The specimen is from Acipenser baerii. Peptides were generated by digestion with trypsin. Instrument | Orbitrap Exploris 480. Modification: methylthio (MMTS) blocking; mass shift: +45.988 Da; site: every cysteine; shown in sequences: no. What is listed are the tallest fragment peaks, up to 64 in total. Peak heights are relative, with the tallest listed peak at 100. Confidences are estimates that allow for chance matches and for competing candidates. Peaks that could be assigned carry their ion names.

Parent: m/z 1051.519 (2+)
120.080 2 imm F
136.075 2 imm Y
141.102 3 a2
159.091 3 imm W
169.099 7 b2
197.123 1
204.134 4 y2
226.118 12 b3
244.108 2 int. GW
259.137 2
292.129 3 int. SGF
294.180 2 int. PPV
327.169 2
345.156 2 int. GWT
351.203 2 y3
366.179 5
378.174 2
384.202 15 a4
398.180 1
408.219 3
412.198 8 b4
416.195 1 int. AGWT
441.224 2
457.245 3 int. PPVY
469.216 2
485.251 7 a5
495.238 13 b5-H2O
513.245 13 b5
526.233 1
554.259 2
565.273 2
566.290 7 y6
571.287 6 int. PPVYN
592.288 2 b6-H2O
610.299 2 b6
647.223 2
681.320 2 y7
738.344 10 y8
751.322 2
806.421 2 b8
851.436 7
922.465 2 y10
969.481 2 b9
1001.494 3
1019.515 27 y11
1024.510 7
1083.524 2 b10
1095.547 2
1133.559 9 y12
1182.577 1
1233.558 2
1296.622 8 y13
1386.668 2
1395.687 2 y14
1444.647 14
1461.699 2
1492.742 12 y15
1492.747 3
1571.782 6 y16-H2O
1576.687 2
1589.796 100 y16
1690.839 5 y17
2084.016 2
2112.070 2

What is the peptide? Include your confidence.
PAGWTPPVYNPALGDASGFGK (very high, 99%)

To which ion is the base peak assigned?
The ion y16 gives the peak at m/z 1589.796; it corresponds to the last 16 residues (PPVYNPALGDASGFGK), charge 1+.

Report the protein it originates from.
Zona pellucida sperm-binding protein 3-like (ZP3, A0AAD8D2L1, Acipenser oxyrinchus), residues 121 to 141.

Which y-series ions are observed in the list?
y2, y3, y6, y7, y8, y10, y11, y12, y13, y14, y15, y16 and y17.